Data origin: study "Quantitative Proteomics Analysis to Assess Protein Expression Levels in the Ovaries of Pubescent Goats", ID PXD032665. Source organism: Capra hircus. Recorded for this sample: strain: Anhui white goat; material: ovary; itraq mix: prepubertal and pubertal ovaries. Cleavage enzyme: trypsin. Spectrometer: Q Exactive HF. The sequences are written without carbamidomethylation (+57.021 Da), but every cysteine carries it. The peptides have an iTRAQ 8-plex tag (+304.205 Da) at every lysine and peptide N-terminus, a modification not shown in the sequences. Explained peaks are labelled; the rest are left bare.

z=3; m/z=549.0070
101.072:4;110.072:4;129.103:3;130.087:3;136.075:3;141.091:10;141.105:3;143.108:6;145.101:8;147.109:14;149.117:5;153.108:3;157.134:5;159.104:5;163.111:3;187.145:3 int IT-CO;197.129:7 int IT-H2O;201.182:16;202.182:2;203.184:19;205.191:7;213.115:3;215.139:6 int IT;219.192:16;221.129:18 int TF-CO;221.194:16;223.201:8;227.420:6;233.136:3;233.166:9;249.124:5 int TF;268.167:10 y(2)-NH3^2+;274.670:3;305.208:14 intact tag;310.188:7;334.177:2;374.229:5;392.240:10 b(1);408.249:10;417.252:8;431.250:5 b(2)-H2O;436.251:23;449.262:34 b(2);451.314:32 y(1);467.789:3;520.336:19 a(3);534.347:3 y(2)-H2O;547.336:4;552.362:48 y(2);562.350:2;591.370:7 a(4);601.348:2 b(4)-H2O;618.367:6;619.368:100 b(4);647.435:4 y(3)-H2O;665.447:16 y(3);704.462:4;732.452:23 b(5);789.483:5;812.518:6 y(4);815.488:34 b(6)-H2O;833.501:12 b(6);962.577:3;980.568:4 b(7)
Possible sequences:
1. SGVAITFLTK - 0.99
Mods: only the fixed ones; Molecular formula: C62[13C]14H129N17[15N]2O20; Share of listed intensity explained: 61%; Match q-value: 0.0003; Measured neutral mass: 1643.999 Da